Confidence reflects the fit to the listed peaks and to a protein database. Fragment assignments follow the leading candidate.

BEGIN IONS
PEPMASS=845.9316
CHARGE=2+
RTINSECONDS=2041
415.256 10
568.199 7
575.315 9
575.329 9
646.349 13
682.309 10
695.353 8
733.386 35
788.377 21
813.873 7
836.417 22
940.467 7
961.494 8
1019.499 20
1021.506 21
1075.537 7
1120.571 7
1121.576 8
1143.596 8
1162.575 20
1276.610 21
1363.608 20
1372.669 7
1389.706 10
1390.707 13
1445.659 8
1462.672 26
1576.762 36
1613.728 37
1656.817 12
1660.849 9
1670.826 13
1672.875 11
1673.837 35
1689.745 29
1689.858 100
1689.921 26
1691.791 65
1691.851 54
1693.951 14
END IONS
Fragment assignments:
b_4 415.256
y_6 575.315
y_7 646.349
y_14++ 695.353
y_8 733.386
b_9-H2O 940.467
y_10 961.494
y_11 1075.537
y_12 1162.575
y_13 1276.610
y_14-NH3 1372.669
y_14 1389.706
y_14 13C 1390.707
Rank 1: TSIINSNDISASGNLGK
Confidence in the match: secure, 99%
Elemental formula: C69H119N21O28; Error: -2.8 ppm; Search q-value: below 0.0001; Taxon: Chryseobacterium nematophagum; Precursor neutral mass: 1689.849 Da; Order not fixed by the main ion series: T1-I3, D8-I9, S12-K17

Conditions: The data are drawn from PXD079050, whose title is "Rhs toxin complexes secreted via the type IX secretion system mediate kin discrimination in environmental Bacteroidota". Origin (species): Chryseobacterium nematophagum. Recorded for this sample: material: culture supernatant (secreted proteins); genotype: wild type; time: overnight culture; extract: TCA precipitation. The protein sample was treated with trypsin for digestion. Instrument of acquisition: timsTOF HT.